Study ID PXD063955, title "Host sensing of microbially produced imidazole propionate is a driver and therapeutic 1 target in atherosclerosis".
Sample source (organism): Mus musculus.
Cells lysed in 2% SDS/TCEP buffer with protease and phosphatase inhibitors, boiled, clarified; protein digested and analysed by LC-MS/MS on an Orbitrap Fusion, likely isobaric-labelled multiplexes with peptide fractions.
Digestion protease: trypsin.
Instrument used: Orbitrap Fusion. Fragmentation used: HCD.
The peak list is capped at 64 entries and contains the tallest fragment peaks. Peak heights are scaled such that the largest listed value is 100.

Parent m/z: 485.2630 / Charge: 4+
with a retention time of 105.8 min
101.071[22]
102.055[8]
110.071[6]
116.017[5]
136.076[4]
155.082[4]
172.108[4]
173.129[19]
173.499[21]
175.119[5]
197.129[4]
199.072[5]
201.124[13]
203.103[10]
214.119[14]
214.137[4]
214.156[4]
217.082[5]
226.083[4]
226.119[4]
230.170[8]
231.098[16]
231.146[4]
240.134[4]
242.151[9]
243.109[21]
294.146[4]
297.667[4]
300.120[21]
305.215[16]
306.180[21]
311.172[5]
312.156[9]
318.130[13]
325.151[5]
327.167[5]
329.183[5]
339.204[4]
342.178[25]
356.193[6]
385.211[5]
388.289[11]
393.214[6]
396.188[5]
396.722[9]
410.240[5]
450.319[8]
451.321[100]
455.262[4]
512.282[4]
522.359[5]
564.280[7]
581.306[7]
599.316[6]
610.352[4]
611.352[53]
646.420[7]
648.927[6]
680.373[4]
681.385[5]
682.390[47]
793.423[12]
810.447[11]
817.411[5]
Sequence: VNQIGSVTESLQAC(+57.02)K(+304.21)
Estimated probability: 0.50
Alternatives: VNQIGSVTESIQAC(+57.02)K(+304.21), 0.50
Mass alone cannot separate the I and L versions.
Precursor neutral mass: 1937.023 Da
Peak labels for the leading candidate: imm. Q (101.071) | imm. E (102.055) | VT-CO internal (173.129) | ES-H2O internal (199.072) | VT internal (201.124) | TE-CO internal (203.103) | b2 (214.119) | QI-CO internal (214.156) | ES internal (217.082) | TE internal (231.098) | QI internal (242.151) | NQ internal (243.109) | y2-NH3^2+ (297.667) | TES-H2O internal (300.120) | tag ion (305.215) | y2^2+ (306.180) | SLQ-H2O internal (311.172) | TES internal (318.130) | b3-NH3 (325.151) | SLQ internal (329.183) | b3 (342.178) | NQI internal (356.193) | y1 (451.321) | b4 (455.262) | b5 (512.282) | b6-H2O (581.306) | b6 (599.316) | y2 (611.352) | b7-H2O (680.373) | y3 (682.390) | y4-NH3 (793.423) | y4 (810.447)